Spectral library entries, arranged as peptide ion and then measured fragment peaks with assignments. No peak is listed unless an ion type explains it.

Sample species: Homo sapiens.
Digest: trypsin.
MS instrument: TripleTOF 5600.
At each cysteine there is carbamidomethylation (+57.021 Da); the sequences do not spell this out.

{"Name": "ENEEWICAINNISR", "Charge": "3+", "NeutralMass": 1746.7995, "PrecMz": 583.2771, "mz": [86.096,159.089,175.117,262.155,342.181,373.141,375.236,484.169,489.283,502.186,586.294,603.328,670.252,671.228,688.247,716.413,787.442,801.367,947.472], "abundance": [380,85,122,155,114,103,149,130,184,133,141,999,111,92,121,442,518,93,299], "ion": ["Imm-L/I","Imm-W","y1","y2","internal INN","b3","y3","b4-18","y4","b4","y5-17","y5","b5-18","b5-17","b5","y6","y7","y13-17(2+)","y8"]}
Match probability: 99%